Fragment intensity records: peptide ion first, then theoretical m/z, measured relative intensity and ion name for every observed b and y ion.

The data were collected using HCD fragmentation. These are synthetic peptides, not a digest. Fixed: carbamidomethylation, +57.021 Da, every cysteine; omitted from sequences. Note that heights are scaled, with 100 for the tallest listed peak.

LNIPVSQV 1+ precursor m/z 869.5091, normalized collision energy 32
<p m="228.13" h="59"/> <b2>,
<p m="246.14" h="8"/> <y2>,
<p m="333.18" h="29"/> <y3>,
<p m="341.22" h="13"/> <b3>,
<p m="432.25" h="1"/> <y4>,
<p m="438.27" h="5"/> <b4>,
<p m="529.30" h="100"/> <y5>,
<p m="537.34" h="5"/> <b5>,
<p m="624.37" h="5"/> <b6>,
<p m="642.38" h="11"/> <y6>,
<p m="752.43" h="3"/> <b7>

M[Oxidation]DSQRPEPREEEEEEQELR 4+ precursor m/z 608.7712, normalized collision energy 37
<p m="175.12" h="61"/> <y1>,
<p m="263.07" h="10"/> <b2>,
<p m="273.16" h="2"/> <y4(2+)>,
<p m="288.20" h="100"/> <y2>,
<p m="350.10" h="2"/> <b3>,
<p m="417.25" h="50"/> <y3>,
<p m="545.30" h="76"/> <y4>,
<p m="557.26" h="2"/> <b9(2+)>,
<p m="595.76" h="2"/> <y9(2+)>,
<p m="634.26" h="2"/> <b5>,
<p m="652.31" h="3"/> <y15(3+)>,
<p m="674.35" h="47"/> <y5>,
<p m="686.30" h="4"/> <b11(2+)>,
<p m="694.99" h="8"/> <y16(3+)>,
<p m="724.01" h="32"/> <y17(3+)>,
<p m="738.33" h="5"/> <y11(2+)>,
<p m="750.82" h="13"/> <b12(2+)>,
<p m="762.35" h="27"/> <y18(3+)>,
<p m="786.86" h="65"/> <y12(2+)>,
<p m="803.39" h="28"/> <y6>,
<p m="815.34" h="20"/> <b13(2+)>,
<p m="851.38" h="2"/> <y13(2+)>,
<p m="860.36" h="6"/> <b7>,
<p m="879.87" h="12"/> <b14(2+)>,
<p m="899.91" h="21"/> <y14(2+)>,
<p m="932.43" h="8"/> <y7>,
<p m="944.39" h="4"/> <b15(2+)>,
<p m="1061.47" h="6"/> <y8>,
<p m="1190.52" h="2"/> <y9>,
<p m="1319.56" h="3"/> <y10>

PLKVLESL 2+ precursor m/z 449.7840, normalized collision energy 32
<p m="132.10" h="100"/> <y1>,
<p m="211.14" h="24"/> <b2>,
<p m="219.13" h="89"/> <y2>,
<p m="339.24" h="23"/> <b3>,
<p m="384.24" h="12"/> <b7(2+)>,
<p m="438.31" h="14"/> <b4>,
<p m="551.39" h="11"/> <b5>,
<p m="680.43" h="15"/> <b6>,
<p m="688.42" h="27"/> <y6>,
<p m="767.47" h="21"/> <b7>,
<p m="801.51" h="27"/> <y7>

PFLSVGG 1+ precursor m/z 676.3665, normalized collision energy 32
<p m="133.06" h="1"/> <y2>,
<p m="232.13" h="8"/> <y3>,
<p m="245.13" h="100"/> <b2>,
<p m="319.16" h="3"/> <y4>,
<p m="358.21" h="44"/> <b3>,
<p m="432.25" h="5"/> <y5>,
<p m="445.24" h="32"/> <b4>,
<p m="544.31" h="6"/> <b5>,
<p m="601.33" h="1"/> <b6>

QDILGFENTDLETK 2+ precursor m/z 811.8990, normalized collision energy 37
<p m="147.11" h="9"/> <y1>,
<p m="244.09" h="100"/> <b2>,
<p m="248.16" h="30"/> <y2>,
<p m="357.18" h="56"/> <b3>,
<p m="377.20" h="10"/> <y3>,
<p m="470.26" h="1"/> <b4>,
<p m="490.29" h="24"/> <y4>,
<p m="605.31" h="12"/> <y5>,
<p m="706.36" h="10"/> <y6>,
<p m="803.39" h="4"/> <b7>,
<p m="820.40" h="14"/> <y7>,
<p m="949.45" h="12"/> <y8>,
<p m="1096.52" h="6"/> <y9>,
<p m="1153.54" h="27"/> <y10>,
<p m="1266.62" h="10"/> <y11>,
<p m="1379.71" h="1"/> <y12>

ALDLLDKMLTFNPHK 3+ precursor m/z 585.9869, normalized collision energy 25
<p m="147.11" h="8"/> <y1>,
<p m="185.13" h="17"/> <b2>,
<p m="300.16" h="15"/> <b3>,
<p m="321.67" h="1"/> <y5(2+)>,
<p m="372.20" h="4"/> <y6(2+)>,
<p m="381.22" h="5"/> <y3>,
<p m="413.24" h="6"/> <b4>,
<p m="428.74" h="2"/> <y7(2+)>,
<p m="494.26" h="1"/> <y8(2+)>,
<p m="495.27" h="4"/> <y4>,
<p m="526.32" h="2"/> <b5>,
<p m="558.31" h="7"/> <y9(2+)>,
<p m="615.82" h="11"/> <y10(2+)>,
<p m="642.34" h="10"/> <y5>,
<p m="672.36" h="24"/> <y11(2+)>,
<p m="728.90" h="18"/> <y12(2+)>,
<p m="743.38" h="15"/> <y6>,
<p m="769.45" h="5"/> <b7>,
<p m="786.42" h="100"/> <y13(2+)>,
<p m="842.96" h="3"/> <y14(2+)>,
<p m="856.47" h="5"/> <y7>,
<p m="900.49" h="9"/> <b8>,
<p m="987.51" h="3"/> <y8>,
<p m="1013.57" h="3"/> <b9>

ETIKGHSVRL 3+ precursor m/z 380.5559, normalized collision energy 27
<p m="231.10" h="3"/> <b2>,
<p m="237.66" h="3"/> <y4(2+)>,
<p m="288.20" h="6"/> <y2>,
<p m="306.18" h="13"/> <y5(2+)>,
<p m="333.68" h="8"/> <b6(2+)>,
<p m="334.70" h="35"/> <y6(2+)>,
<p m="387.27" h="21"/> <y3>,
<p m="398.74" h="91"/> <y7(2+)>,
<p m="455.29" h="45"/> <y8(2+)>,
<p m="474.30" h="100"/> <y4>,
<p m="504.78" h="12"/> <b9(2+)>,
<p m="505.81" h="24"/> <y9(2+)>,
<p m="611.36" h="7"/> <y5>,
<p m="668.38" h="33"/> <y6>,
<p m="796.48" h="5"/> <y7>

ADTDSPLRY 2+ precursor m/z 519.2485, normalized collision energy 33
<p m="182.08" h="5"/> <y1>,
<p m="187.07" h="32"/> <b2>,
<p m="274.66" h="7"/> <y4(2+)>,
<p m="288.12" h="6"/> <b3>,
<p m="318.18" h="3"/> <y5(2+)>,
<p m="338.18" h="10"/> <y2>,
<p m="403.15" h="3"/> <b4>,
<p m="451.27" h="8"/> <y3>,
<p m="490.18" h="2"/> <b5>,
<p m="548.32" h="73"/> <y4>,
<p m="635.35" h="100"/> <y5>,
<p m="750.38" h="49"/> <y6>,
<p m="851.43" h="45"/> <y7>,
<p m="856.42" h="1"/> <b8>,
<p m="966.45" h="10"/> <y8>

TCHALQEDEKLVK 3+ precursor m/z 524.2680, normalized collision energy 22
<p m="147.11" h="11"/> <y1>,
<p m="244.18" h="2"/> <y4(2+)>,
<p m="246.18" h="1"/> <y2>,
<p m="262.09" h="24"/> <b2>,
<p m="308.71" h="11"/> <y5(2+)>,
<p m="356.17" h="6"/> <b6(2+)>,
<p m="359.27" h="2"/> <y3>,
<p m="366.22" h="5"/> <y6(2+)>,
<p m="399.14" h="5"/> <b3>,
<p m="420.69" h="3"/> <b7(2+)>,
<p m="430.74" h="4"/> <y7(2+)>,
<p m="470.18" h="4"/> <b4>,
<p m="478.20" h="4"/> <b8(2+)>,
<p m="487.36" h="2"/> <y4>,
<p m="494.77" h="6"/> <y8(2+)>,
<p m="542.72" h="2"/> <b9(2+)>,
<p m="551.31" h="6"/> <y9(2+)>,
<p m="583.27" h="8"/> <b5>,
<p m="586.83" h="16"/> <y10(2+)>,
<p m="606.77" h="3"/> <b10(2+)>,
<p m="616.40" h="4"/> <y5>,
<p m="655.36" h="100"/> <y11(2+)>,
<p m="663.31" h="10"/> <b11(2+)>,
<p m="711.32" h="3"/> <b6>,
<p m="712.85" h="18"/> <b12(2+)>,
<p m="731.43" h="6"/> <y6>,
<p m="735.37" h="5"/> <y12(2+)>,
<p m="840.37" h="2"/> <b7>,
<p m="860.47" h="9"/> <y7>,
<p m="955.39" h="6"/> <b8>,
<p m="1084.44" h="2"/> <b9>